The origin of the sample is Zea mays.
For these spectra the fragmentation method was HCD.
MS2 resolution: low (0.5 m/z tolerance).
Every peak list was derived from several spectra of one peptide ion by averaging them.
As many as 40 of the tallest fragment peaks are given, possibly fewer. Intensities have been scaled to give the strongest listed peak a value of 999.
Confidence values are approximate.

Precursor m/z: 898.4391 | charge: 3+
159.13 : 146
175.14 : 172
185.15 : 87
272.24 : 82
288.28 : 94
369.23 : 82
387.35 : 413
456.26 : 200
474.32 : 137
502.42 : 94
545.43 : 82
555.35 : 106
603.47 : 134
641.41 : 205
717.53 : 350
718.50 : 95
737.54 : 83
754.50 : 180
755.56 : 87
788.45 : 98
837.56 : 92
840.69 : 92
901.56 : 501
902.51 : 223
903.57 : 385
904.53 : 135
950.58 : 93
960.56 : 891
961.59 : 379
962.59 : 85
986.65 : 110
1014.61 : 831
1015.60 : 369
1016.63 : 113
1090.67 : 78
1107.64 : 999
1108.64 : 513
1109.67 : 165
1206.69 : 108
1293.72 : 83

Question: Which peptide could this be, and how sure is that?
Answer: IFNHEIM(+15.99)IPSSDSVFGWNTDVIR
Confidence: secure, 99%

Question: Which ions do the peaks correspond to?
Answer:
159.13,imm. W
175.14,y1+
288.28,y2+
387.35,y3+
502.42,y4+
603.47,y5+
641.41,b5+
717.53,y6+
718.50,y6+ isotope
737.54,b6-NH3+
754.50,b6+
755.56,b6+ isotope
840.69,y15++
901.56,b7+
902.51,b7+ isotope
903.57,y7+
904.53,y7+ isotope
960.56,y8+
961.59,y8+ isotope
986.65,a8+
1014.61,b8+
1015.60,b8+ isotope
1090.67,y9-NH3+
1107.64,y9+
1108.64,y9+ isotope
1206.69,y10+
1293.72,y11+

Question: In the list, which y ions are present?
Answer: y1, y2, y3, y4, y5, y6, y7, y8, y9, y10, y11 and y15.

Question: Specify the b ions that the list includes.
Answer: b5, b6, b7 and b8.

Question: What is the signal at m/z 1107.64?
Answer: The ion y9+ accounts for m/z 1107.64: the last 9 residues (FGWNTDVIR), charge 1+.

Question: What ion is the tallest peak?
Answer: The ion observed at m/z 1107.64 is y9+. It represents the last 9 residues (FGWNTDVIR), charge 1+.